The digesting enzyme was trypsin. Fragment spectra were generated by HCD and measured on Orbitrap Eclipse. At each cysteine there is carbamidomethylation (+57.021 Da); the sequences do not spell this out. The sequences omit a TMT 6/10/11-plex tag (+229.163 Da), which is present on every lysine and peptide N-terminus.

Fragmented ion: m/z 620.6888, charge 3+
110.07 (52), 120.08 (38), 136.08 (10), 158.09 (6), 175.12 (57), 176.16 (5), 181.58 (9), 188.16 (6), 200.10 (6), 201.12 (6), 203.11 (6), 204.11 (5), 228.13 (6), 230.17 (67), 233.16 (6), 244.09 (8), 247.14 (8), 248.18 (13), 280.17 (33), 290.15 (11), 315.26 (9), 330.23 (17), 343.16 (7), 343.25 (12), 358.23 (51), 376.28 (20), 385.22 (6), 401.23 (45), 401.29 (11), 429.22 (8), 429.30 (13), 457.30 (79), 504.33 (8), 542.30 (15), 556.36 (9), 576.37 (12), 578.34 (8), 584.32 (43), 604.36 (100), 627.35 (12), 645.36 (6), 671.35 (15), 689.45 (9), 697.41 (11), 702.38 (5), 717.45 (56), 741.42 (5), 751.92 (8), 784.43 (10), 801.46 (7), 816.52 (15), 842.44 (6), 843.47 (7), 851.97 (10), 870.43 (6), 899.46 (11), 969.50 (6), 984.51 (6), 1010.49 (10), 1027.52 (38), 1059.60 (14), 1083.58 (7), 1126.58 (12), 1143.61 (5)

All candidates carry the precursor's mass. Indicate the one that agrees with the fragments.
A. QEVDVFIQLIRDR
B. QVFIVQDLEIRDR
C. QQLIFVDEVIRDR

Option: B; peptide: QVFIVQDLEIRDR. Counting the matched b and y ions gives 6 for A, 15 for B and 6 for C.

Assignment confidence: 99%
Marked peaks: y1 175.12, y2 290.15, y4^2 280.17, y6 801.46, y6^2 401.23, y9 1143.61, y11^2 702.38, y12^2 751.92, b1 358.23, b2 457.30, b3 604.36, b4 717.45, b5 816.52, b7 1059.60, b12^2 843.47, y1-NH3 158.09, y3-NH3 429.22, y4-NH3 542.30, y5-NH3 671.35, y6-NH3 784.43, y7-NH3 899.46, y8-NH3 1027.52, y9-NH3 1126.58, a1 330.23, a2 429.30, a3 576.37, a4 689.45, internal VQ 228.13, internal QD 244.09, internal VF 247.14, internal VQD 343.16, internal IRD 385.22, immonium F 120.08, intact tag 230.17